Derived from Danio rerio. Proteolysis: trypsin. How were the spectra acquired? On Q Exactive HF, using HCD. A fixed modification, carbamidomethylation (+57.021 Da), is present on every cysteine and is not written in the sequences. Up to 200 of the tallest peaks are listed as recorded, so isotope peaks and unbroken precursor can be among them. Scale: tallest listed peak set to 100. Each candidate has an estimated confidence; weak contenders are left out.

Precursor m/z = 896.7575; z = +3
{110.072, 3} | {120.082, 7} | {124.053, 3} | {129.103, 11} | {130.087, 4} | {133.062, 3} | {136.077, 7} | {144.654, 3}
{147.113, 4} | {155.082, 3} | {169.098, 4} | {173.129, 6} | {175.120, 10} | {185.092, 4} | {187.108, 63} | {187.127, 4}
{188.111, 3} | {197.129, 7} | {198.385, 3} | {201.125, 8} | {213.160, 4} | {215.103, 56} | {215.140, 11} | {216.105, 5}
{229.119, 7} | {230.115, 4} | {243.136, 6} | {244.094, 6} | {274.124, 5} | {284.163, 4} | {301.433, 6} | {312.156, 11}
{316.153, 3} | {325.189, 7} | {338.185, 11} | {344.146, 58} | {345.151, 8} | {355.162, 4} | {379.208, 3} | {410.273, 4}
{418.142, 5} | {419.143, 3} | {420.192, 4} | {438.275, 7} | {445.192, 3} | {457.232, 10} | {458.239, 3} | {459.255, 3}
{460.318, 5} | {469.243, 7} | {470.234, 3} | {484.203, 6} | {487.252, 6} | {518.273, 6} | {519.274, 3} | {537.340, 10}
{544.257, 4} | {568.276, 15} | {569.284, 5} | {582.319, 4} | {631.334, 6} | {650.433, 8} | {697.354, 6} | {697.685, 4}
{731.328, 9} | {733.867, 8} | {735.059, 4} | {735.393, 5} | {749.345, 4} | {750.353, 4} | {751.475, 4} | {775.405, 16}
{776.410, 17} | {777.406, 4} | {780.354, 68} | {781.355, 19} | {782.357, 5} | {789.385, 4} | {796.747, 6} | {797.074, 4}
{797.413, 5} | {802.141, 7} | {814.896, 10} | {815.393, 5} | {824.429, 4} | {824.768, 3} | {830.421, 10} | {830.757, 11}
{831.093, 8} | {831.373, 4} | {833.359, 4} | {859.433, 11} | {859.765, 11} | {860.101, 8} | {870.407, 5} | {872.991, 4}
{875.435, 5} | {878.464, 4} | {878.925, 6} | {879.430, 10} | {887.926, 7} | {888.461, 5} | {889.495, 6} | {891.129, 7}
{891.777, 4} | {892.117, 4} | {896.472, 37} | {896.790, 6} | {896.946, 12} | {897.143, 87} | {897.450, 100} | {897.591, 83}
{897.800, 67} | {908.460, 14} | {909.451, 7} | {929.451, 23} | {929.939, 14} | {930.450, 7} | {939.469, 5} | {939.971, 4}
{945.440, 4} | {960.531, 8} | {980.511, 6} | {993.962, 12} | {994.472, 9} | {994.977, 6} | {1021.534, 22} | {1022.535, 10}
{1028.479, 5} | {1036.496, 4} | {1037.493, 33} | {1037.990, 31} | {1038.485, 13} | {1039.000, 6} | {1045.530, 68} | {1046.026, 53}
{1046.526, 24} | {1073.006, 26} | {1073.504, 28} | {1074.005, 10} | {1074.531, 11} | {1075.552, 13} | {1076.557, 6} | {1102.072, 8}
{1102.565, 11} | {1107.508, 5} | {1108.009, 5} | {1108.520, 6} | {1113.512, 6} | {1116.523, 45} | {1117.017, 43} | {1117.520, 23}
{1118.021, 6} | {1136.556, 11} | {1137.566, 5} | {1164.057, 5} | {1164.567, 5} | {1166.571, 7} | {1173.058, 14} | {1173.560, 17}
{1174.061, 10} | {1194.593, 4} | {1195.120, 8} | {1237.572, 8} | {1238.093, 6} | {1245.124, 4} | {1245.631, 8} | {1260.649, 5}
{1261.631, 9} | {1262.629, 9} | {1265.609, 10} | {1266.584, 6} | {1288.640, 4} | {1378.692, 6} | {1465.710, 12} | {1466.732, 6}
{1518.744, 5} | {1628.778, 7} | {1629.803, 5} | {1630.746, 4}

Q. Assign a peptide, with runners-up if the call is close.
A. DVELSASETQYSLEDLKPDTQ(deam)YR
P(correct): 98%

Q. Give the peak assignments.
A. 780.354 y6, 187.108 a2, 344.146 b3, 215.103 b2, 1116.523 y19(2+), 1117.017 y19(2+) isotope, 1037.493 y17(2+), 1037.990 y17(2+) isotope, 1073.504 y18(2+) isotope, 1073.006 y18(2+), 1117.520 y19(2+) 2nd isotope, 929.451 y15(2+), 1021.534 y8, 781.355 y6 isotope, 1173.560 y20(2+) isotope, 568.276 y4, 908.460 y7, 1173.058 y20(2+), 1038.485 y17(2+) 2nd isotope, 993.962 y16(2+), 1465.710 y12, 1136.556 y9, 338.185 y2, 215.140 internal EL-28, 457.232 b4, 1174.061 y20(2+) 2nd isotope, 814.896 y13(2+), 879.430 y14(2+) isotope, 1022.535 y8 isotope, 175.120 y1, 1265.609 y10, 1074.005 y18(2+) 2nd isotope, 994.472 y16(2+) isotope, 1237.572 y21(2+), 345.151 b3 isotope, 201.125 internal LS, 136.077 imm Y, 1628.778 y13, 229.119 internal VE, 1108.520 y19-18(2+) 2nd isotope, 243.136 internal EL, 1118.021 y19(2+) 3rd isotope, 1378.692 y11, 173.129 internal LS-28, 878.925 y14(2+), 994.977 y16(2+) 2nd isotope, 1108.009 y19-18(2+) isotope, 782.357 y6 2nd isotope, 1137.566 y9 isotope, 1164.057 y20-18(2+), 569.284 y4 isotope, 815.393 y13(2+) isotope, 1107.508 y19-18(2+), 1164.567 y20-18(2+) isotope, 216.105 b2 isotope, 870.407 y14-17(2+), 1028.479 y17-18(2+), 230.115 internal TQ, 831.373 b8, 544.257 b5, 316.153 a3, 188.111 a2 isotope, 445.192 internal SLED, 458.239 b4 isotope

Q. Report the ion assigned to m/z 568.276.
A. The peak at m/z 568.276 is assigned to y4, which represents the last 4 residues (TQYR), charge 1+.

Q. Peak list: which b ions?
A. b2, b3, b4, b5 and b8.

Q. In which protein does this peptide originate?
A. Tenascin isoform X1 (tnca, A0AB32TRK9), residues 816 to 838.

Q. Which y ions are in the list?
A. y1, y2, y4, y6, y7, y8, y9, y10, y11, y12, y13, y14, y15, y16, y17, y18, y19, y20 and y21.